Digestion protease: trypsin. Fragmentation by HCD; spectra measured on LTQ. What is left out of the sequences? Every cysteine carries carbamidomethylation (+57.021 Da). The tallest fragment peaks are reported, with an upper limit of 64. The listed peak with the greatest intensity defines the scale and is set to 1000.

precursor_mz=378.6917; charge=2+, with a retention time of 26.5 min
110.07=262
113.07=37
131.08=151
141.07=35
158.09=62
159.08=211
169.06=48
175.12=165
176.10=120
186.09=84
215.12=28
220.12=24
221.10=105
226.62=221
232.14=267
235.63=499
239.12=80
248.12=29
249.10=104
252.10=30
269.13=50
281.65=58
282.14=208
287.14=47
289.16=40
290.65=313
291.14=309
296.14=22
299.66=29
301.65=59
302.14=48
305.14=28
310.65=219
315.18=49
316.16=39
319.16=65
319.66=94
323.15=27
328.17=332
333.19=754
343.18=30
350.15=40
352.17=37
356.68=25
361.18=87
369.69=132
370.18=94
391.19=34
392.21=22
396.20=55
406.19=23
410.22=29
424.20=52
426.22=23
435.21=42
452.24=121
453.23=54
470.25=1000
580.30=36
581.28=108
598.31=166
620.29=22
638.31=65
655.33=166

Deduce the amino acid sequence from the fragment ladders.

Precursor at m/z 378.6917 and 2+, hence neutral mass 755.369 Da.

y-ion series, C-terminus onward, starting at 19.018 (water plus a proton):
y1 175.12: +156.10 = R
y2 232.14: +57.02 = G
y3 333.19: +101.05 = T
y4 470.25: +137.06 = H
y5 598.31: +128.06 = Q
y6 655.33: +57.02 = G
Spacing between the final y ion and MH+: 101.05 = T

b series (read from the N-terminus; start 1.007, a proton):
b2 159.08: +158.07 = possibly A + S, or G + T
b3 287.14: +128.06 = Q
b4 424.20: +137.06 = H
From the last b ion to the whole peptide (MH+ - H2O): 314.17 = possibly K + W

Record: peptide TGQHTGR, matched; mass 755.367 Da, calculated.

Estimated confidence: almost certain, 99%
What each peak is:
immonium H 110.07
a(2) 131.08
b(2)-H2O 141.07
y(1)-NH3 158.09
b(2) 159.08
y(1) 175.12
int. GQ 186.09
y(2)-NH3 215.12
int. HT-H2O 221.10
y(4)-H2O 2+ 226.62
y(2) 232.14
y(4) 2+ 235.63
int. HT 239.12
b(3)-H2O 269.13
b(3) 287.14
y(5)-H2O 2+ 290.65
y(5)-NH3 2+ 291.14
int. HTG 296.14
y(5) 2+ 299.66
y(3)-H2O 315.18
y(3)-NH3 316.16
y(6)-H2O 2+ 319.16
y(6)-NH3 2+ 319.66
int. GQH 323.15
y(6) 2+ 328.17
y(3) 333.19
parent-H2O 2+ 369.69
parent-NH3 2+ 370.18
a(4) 396.20
b(4)-H2O 406.19
b(4) 424.20
y(4)-H2O 452.24
y(4)-NH3 453.23
y(4) 470.25
y(5)-H2O 580.30
y(5)-NH3 581.28
y(5) 598.31
y(6)-NH3 638.31
y(6) 655.33